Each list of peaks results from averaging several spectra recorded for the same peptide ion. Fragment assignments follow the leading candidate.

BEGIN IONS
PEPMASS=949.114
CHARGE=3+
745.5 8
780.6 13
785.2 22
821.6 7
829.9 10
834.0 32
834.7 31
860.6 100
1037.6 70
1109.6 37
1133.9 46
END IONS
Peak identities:
- y9, 1037.6
- b14^2, 834.0
- b14-98^2, 785.2
- b15-18^2 or b7-98, 860.6
Best match: [+28.0313]-K[+28.0313]RS[+79.9663]APTT[+79.9663]PINQNAAAAFAAVSEEER - 0.30; else [+28.0313]-K[+28.0313]RSAPT[+79.9663]T[+79.9663]PINQNAAAAFAAVSEEER - 0.15; else [+28.0313]-K[+28.0313]RS[+79.9663]APT[+79.9663]TPINQNAAAAFAAVSEEER - 0.05; else [+28.0313]-K[+28.0313]RSAPTT[+79.9663]PINQNAAAAFAAVS[+79.9663]EEER - 0.05
The peaks do not settle the modification site.

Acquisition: Sample from Arabidopsis thaliana. Fragmented by CID. Fragment masses are of low resolution, good to about 0.5 m/z.